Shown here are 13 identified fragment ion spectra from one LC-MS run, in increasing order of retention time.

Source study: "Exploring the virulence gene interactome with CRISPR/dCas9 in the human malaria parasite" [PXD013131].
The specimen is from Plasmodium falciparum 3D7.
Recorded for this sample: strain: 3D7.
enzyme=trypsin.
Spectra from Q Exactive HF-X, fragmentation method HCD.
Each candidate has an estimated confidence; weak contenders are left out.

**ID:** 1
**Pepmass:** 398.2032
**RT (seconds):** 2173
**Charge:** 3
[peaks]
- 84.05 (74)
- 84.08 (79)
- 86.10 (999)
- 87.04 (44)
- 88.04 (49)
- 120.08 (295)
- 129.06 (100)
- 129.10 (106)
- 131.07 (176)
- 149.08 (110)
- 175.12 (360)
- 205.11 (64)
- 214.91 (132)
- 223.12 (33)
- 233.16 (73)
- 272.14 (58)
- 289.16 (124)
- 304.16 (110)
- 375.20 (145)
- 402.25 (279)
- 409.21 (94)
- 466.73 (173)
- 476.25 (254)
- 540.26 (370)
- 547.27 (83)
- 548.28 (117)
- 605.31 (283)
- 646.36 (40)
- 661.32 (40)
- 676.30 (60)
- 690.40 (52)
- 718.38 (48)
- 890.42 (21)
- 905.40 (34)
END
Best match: LFDRDEIER (confidence 0.98)
Fragment ions:
immonium E-H2O 84.05
immonium L/I 86.10
immonium D 88.04
immonium F 120.08
y1 175.12
a2 233.16
internal-DR 272.14
y2 304.16
y6++ 409.21
y7++ 466.73
y8++ 540.26
y5 661.32
Probable second peptide in the scan: RYLDGLTAER, charge 3, m/z 398.55; its peaks: y3 375.20, y4 476.25, b4 548.28, b5 605.31, y6 646.36, b6 718.38

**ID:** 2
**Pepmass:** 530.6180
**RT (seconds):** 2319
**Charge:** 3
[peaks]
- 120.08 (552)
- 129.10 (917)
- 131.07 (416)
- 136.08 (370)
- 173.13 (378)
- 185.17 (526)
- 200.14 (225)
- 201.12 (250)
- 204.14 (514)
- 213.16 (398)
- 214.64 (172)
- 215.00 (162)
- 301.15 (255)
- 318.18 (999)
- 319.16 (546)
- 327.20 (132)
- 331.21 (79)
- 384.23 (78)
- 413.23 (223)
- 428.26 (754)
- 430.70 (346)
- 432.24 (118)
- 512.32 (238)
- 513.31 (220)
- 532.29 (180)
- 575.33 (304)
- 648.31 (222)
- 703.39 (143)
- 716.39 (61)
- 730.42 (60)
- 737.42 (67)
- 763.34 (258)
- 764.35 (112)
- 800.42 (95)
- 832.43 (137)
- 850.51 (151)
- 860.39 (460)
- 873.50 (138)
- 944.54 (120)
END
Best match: GTSNSAKAGLQFPVGR (confidence 0.90)
Fragment ions:
immonium F 120.08
y4++ 214.64
y3 331.21
y4 428.26
y5 575.33
y6 703.39
y14++ 716.39
y8 873.50
y9 944.54

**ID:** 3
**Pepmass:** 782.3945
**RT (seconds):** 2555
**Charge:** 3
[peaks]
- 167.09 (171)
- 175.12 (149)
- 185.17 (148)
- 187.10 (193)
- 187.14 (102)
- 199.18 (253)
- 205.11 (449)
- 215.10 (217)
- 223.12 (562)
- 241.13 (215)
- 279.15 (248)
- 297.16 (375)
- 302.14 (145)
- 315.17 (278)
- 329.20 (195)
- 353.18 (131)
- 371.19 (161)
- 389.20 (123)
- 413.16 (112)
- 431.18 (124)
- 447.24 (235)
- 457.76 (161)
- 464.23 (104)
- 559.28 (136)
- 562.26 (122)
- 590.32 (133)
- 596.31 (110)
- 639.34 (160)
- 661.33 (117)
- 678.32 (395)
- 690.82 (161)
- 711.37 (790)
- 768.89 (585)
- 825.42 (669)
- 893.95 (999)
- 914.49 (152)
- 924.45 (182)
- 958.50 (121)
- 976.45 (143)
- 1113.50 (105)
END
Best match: VDSEKHIDFATTSPFGGARPGR (confidence 0.90)
Fragment ions:
y1 175.12
b2 215.10
b3 302.14
y3 329.20
b4-H2O 413.16
b4 431.18
y9++ 457.76
b5 559.28
b6-H2O 678.32
y14++ 711.37
y15++ 768.89
y16++ 825.42
y17++ 893.95
y9 914.49
b8 924.45

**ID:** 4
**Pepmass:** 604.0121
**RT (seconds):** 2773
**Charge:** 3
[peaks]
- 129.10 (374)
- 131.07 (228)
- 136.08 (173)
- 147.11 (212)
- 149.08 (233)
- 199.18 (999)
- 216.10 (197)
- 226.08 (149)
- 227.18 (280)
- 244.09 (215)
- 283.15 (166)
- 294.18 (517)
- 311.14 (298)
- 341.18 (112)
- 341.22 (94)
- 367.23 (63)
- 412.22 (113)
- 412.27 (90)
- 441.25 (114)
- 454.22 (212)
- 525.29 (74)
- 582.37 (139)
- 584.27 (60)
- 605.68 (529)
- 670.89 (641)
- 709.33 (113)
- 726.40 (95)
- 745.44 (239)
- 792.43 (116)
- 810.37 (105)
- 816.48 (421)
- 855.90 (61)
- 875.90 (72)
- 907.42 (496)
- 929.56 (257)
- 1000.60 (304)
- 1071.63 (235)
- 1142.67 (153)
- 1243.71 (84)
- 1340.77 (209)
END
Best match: IINEPTAAAIAYGLHKK (confidence 0.99)
Fragment ions:
y1-H2O 129.10
immonium Y 136.08
y1 147.11
a2 199.18
internal-NE-CO 216.10
internal-NE-H2O 226.08
b2 227.18
internal-NE 244.09
internal-PTAA 341.18
b3 341.22
y5 582.37
y13++ 670.89
y14-H2O++ 726.40
y6 745.44
y15++ 792.43
y7 816.48
y8 929.56
y9 1000.60
y10 1071.63
y11 1142.67
y12 1243.71
y13 1340.77

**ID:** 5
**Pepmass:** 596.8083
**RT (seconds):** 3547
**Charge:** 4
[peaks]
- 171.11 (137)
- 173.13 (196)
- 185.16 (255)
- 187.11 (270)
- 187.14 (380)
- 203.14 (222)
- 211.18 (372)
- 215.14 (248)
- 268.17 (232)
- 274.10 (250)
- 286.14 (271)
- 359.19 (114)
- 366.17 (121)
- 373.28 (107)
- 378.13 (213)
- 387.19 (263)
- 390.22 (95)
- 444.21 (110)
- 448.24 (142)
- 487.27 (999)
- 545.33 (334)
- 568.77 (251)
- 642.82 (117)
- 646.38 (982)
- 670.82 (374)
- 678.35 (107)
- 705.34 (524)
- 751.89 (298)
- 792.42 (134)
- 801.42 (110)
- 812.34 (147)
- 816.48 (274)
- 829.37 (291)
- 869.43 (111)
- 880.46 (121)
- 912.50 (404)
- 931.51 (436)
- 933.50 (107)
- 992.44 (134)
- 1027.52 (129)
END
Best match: IKHEQEGGQEFGIDGITGDIIK (confidence 0.90)
Fragment ions:
y3++ 187.14
internal-TGD 274.10
internal-GID 286.14
y3 373.28
internal-DGIT 387.19
y5 545.33
b10++ 568.77
y6 646.38
b12++ 670.82
y16-H2O++ 801.42
y8 816.48
y9 931.51

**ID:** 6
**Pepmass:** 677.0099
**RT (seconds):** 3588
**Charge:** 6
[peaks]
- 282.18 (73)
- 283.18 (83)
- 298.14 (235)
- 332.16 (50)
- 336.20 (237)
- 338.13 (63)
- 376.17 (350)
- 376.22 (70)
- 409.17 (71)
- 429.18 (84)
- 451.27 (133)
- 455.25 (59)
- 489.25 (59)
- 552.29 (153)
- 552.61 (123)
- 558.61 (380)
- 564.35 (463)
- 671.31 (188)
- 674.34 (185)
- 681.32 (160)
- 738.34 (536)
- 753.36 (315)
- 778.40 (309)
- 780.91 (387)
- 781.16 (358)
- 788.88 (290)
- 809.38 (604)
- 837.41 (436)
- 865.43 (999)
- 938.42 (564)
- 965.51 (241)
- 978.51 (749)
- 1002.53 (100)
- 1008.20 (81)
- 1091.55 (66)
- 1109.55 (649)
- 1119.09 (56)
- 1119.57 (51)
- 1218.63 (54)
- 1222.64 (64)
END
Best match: VHVSEEGAEPEAMLEVLGPKPALPAGTEDTAKEDAANRK (confidence 0.90)
Fragment ions:
internal-PAL 282.18
internal-GPK 283.18
internal-AEP 298.14
b6-H2O++ 332.16
b3 336.20
internal-PEAM 429.18
y16+++ 558.61
internal-PEAMLE 671.31
b6 681.32
b7 738.34
y14++ 753.36
y15++ 788.88
b8 809.38
y16++ 837.41
b9 938.42
y9 1002.53
y29+++ 1008.20
b21-H2O++ 1091.55
y22++ 1119.09
Probable second peptide in the scan: MLMLSSSLDGTAK, charge 2, m/z 677.34; its peaks: b3 376.17, y4 376.22, y8 778.40, y9 865.43, y10 978.51, y11 1109.55, y12 1222.64

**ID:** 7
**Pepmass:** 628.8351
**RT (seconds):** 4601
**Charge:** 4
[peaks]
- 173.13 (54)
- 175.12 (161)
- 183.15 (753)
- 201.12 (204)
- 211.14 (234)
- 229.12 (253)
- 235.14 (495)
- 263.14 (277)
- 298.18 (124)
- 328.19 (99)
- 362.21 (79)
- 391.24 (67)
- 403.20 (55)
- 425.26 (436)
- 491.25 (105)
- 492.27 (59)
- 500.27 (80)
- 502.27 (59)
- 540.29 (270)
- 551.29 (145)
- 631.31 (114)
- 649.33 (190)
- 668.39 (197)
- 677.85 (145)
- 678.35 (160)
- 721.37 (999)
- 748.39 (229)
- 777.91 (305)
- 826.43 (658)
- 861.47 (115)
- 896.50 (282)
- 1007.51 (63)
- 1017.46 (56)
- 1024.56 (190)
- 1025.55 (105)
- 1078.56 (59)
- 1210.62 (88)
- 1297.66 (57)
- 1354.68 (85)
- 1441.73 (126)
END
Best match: YVVEVTGLPISGSWQDLKDHLR (confidence 0.99)
Fragment ions:
internal-VT-CO 173.13
y1 175.12
internal-LP-CO 183.15
internal-VT 201.12
internal-LP 211.14
internal-VE 229.12
a2 235.14
b2 263.14
internal-PIS 298.18
internal-VVE 328.19
b3 362.21
y6++ 391.24
y3 425.26
b4 491.25
y4 540.29
y14+++ 551.29
y5 668.39
y11++ 677.85
y11++ iso1 678.35
y12++ 721.37
b7 748.39
y13++ 777.91
y14++ 826.43
b8 861.47
y7 896.50
y8 1024.56
y10 1297.66
y11 1354.68
y12 1441.73

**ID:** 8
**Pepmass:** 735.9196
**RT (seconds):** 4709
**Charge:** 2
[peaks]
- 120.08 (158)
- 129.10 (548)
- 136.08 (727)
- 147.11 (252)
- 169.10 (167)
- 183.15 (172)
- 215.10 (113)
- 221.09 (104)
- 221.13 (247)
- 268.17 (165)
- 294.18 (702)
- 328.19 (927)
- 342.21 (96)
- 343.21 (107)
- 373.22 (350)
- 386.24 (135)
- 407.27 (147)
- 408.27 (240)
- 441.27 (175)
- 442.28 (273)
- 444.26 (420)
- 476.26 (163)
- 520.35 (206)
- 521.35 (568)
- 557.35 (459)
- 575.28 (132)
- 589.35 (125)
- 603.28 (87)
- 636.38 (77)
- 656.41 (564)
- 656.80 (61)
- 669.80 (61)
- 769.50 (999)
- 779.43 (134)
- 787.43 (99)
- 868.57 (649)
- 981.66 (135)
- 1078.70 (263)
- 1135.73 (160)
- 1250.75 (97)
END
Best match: YGDGPIVLVLAPTR (confidence 0.99)
Fragment ions:
immonium Y 136.08
internal-AP 169.10
b2 221.09
internal-GPI 268.17
y3 373.22
y4 444.26
y5 557.35
a6 575.28
b6 603.28
y6 656.41
y7 769.50
y8 868.57
y9 981.66
y10 1078.70
y11 1135.73
y12 1250.75

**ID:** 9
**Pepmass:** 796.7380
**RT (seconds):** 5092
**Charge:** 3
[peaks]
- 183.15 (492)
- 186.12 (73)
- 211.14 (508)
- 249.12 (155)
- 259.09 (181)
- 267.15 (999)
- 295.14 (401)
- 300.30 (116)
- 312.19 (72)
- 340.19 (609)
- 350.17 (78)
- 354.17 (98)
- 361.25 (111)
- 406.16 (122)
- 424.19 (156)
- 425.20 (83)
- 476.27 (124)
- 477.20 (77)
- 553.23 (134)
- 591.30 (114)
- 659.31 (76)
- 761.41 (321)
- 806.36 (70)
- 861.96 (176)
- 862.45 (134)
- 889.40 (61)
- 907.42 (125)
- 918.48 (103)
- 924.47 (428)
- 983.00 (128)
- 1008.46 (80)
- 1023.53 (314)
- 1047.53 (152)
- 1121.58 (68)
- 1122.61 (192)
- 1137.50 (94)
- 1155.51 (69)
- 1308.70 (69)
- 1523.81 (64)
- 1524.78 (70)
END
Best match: FFEEIAQDTGKVVYGIDDTLK (confidence 0.99)
Fragment ions:
internal-GK 186.12
internal-EE 259.09
a2 267.15
b2 295.14
y3 361.25
internal-FEE 406.16
b3 424.19
y4 476.27
b4 553.23
y5 591.30
y7 761.41
y16++ 861.96
y17++ 918.48
y8 924.47
y18++ 983.00
y9 1023.53
y19++ 1047.53
y10 1122.61
y14 1523.81

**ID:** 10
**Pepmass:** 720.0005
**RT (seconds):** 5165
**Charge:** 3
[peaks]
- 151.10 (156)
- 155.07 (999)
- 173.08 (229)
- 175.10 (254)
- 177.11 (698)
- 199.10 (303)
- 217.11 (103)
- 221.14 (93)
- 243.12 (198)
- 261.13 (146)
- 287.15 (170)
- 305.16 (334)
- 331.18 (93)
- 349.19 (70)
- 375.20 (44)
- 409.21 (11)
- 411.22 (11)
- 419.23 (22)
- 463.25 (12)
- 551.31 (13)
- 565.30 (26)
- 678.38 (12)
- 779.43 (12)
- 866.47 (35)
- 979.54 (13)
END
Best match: FADDTYTDSYISTIGVDFK (confidence 0.90)
Fragment ions:
y6-NH3++ 331.18
y3 409.21
y5 565.30
y6 678.38
y7 779.43
y8 866.47
y9 979.54

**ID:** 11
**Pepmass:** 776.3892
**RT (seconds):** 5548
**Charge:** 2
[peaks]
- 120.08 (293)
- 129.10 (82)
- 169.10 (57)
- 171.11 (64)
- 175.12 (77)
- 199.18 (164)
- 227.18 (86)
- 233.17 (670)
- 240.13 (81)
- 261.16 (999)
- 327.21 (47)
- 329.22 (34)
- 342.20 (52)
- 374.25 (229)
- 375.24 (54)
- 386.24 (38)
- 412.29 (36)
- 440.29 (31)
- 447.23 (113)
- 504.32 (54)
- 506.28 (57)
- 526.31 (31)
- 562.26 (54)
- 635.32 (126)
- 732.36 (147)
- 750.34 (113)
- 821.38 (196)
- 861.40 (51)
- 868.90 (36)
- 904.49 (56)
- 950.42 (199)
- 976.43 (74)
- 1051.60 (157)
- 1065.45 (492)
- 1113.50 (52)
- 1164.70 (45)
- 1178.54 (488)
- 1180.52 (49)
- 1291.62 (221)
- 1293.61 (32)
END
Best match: LFILDEADEMLSR (confidence 0.99)
Fragment ions:
immonium F 120.08
y1 175.12
internal-IL-CO 199.18
internal-IL 227.18
a2 233.17
b2 261.16
internal-ILD 342.20
b3 374.25
y3 375.24
y4 506.28
y5 635.32
y6 750.34
y7 821.38
y8 950.42
y9 1065.45
y10 1178.54
y11 1291.62

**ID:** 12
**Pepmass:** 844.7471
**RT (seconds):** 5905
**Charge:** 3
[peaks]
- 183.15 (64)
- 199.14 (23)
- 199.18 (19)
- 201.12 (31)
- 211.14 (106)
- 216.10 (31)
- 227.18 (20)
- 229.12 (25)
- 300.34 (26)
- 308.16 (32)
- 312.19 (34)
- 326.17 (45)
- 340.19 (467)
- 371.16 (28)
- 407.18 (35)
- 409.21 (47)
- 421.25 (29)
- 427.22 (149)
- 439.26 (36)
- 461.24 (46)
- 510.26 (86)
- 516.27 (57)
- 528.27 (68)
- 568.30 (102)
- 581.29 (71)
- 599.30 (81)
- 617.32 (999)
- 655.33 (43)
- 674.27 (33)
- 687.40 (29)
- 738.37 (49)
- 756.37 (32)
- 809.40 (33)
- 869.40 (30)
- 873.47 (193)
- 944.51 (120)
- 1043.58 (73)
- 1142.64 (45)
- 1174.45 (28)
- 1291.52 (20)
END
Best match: SQDDEVGDGTTSVVVVAGELLNEAK (confidence 0.90)
Fragment ions:
y2-NH3 201.12
b2 216.10
y4 461.24
b6 674.27
y6 687.40
y8 873.47
y9 944.51
y10 1043.58
y11 1142.64
b12-H2O 1174.45

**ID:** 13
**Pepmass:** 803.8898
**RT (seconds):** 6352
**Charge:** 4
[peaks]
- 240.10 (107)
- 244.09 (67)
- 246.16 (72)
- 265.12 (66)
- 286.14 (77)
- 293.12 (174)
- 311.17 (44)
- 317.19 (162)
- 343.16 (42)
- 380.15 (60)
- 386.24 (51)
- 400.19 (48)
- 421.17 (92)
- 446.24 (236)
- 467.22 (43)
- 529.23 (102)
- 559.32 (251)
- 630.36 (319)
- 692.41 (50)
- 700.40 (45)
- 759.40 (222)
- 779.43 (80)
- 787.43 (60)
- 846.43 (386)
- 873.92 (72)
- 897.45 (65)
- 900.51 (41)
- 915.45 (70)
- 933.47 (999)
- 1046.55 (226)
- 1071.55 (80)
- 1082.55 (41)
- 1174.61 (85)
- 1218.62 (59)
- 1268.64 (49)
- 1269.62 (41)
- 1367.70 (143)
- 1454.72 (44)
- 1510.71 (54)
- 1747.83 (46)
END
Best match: ADVNEFSGVVHLVSYEYEQISSEALEAAR (confidence 0.99)
Fragment ions:
internal-NE 244.09
y2 246.16
internal-YE-CO 265.12
b3 286.14
internal-YE 293.12
y3 317.19
internal-VNE 343.16
internal-SYE 380.15
b4 400.19
internal-YEQ 421.17
y4 446.24
b5 529.23
y5 559.32
y6 630.36
y7 759.40
y8 846.43
b16++ 873.92
y9-H2O 915.45
y9 933.47
y10 1046.55
y11 1174.61
b12 1268.64
b13 1367.70
b14 1454.72
b28-H2O++ 1510.71